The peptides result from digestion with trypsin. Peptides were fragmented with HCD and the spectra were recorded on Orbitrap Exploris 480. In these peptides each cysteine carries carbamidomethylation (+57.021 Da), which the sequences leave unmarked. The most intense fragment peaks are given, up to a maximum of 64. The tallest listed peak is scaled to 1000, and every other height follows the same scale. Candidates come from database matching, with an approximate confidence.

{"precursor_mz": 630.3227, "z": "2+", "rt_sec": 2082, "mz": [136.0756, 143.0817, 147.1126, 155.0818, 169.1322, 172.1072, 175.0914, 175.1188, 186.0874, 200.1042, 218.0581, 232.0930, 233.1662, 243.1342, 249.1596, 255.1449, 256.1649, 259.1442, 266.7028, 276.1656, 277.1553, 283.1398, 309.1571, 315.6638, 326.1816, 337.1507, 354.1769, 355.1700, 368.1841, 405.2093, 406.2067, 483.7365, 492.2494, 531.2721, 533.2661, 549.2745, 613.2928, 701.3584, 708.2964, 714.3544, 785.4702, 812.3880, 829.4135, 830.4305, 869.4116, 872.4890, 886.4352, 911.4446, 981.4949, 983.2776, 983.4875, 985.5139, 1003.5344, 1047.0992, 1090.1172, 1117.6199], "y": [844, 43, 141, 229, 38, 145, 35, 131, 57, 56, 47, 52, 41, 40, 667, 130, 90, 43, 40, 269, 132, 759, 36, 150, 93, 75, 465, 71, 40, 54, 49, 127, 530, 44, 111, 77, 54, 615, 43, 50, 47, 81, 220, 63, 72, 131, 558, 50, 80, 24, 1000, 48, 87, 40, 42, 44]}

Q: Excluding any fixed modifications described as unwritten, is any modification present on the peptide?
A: No, none.

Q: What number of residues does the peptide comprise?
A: Length: 12 residues.

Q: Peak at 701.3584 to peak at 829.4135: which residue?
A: A residue mass of 128.0586, that of glutamine (Q), matches the observed gap of 128.0551.

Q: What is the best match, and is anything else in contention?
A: YLPGQAPGAETR
Probability: 99%

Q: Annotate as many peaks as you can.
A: 175.1188 [y1 +R], 276.1656 [y2 +T], 405.2093 [y3 +E], 533.2661 [y5 +GA], 315.6638 [y6++ +P], 701.3584 [y7 +A], 829.4135 [y8 +Q], 886.4352 [y9 +G], 983.4875 [y10 +P], 492.2494 [y10++], 277.1553 [b2 +YL], 812.3880 [y8-NH3], 406.2067 [y8-H2O++], 869.4116 [y9-NH3], 483.7365 [y10-NH3++], 259.1442 [b2-H2O], 613.2928 [b6-NH3], 249.1596 [a2], 155.0818 [int. PG], 172.1072 [int. QA-CO], 186.0874 [int. GQ], 200.1042 [int. QA], 283.1398 [int. PGQ], 354.1769 [int. PGQA], 136.0756 [imm(Y)]

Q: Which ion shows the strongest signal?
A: For m/z 983.4875, the assignment is y10: the last 10 residues (PGQAPGAETR), charge 1+.

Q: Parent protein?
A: Aldo/keto oxidoreductase, NADP-binding (mocA, Q1LAP0), residues 220 to 231.

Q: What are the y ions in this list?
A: y1, y2, y3, y5, y6, y7, y8, y9 and y10.

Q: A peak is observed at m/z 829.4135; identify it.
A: The peak at m/z 829.4135 belongs to y8, i.e. the last 8 residues (QAPGAETR), charge 1+.